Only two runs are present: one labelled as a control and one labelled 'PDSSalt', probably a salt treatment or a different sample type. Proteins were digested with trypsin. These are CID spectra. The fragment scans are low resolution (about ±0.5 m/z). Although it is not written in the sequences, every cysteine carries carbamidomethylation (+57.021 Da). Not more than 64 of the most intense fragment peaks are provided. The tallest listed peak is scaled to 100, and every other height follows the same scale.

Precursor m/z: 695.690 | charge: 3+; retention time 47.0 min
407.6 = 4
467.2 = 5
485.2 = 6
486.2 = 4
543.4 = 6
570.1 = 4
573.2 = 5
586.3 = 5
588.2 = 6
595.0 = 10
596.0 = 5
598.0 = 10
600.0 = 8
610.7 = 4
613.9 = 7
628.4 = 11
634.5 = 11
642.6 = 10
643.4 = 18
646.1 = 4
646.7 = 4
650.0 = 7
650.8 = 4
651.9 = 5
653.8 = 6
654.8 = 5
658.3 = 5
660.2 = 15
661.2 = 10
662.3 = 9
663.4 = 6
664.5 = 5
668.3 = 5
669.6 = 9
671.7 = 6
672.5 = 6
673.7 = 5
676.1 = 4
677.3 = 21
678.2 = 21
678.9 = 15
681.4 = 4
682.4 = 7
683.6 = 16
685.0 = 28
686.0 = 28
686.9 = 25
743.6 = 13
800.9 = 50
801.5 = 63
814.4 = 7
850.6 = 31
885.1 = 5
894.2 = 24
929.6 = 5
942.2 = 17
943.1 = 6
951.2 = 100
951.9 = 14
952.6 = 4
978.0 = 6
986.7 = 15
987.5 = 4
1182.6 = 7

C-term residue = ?
Arginine (R).

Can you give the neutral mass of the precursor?
Using (m/z − 1.00728) × 3, the mass is 2084.048 Da.

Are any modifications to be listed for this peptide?
None.

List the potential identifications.
LANSVDVTSLRDPQEDAVR (high, 99%)

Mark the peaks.
951.2 is y17^2, 800.9 is y14^2, 850.6 is y15^2, 685.0 is b13^2 or y12-H2O^2, 894.2 is y16^2, 643.4 is y11^2, 942.2 is y17-H2O^2, 986.7 is y18^2, 743.6 is y13^2, 634.5 is y17^3 or y11-H2O^2, 600.0 is y10^2, 814.4 is y7, 682.4 is b7-NH3, 485.2 is b5, 543.4 is y9^2, 929.6 is y8, 681.4 is b7-H2O

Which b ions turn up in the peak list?
b5.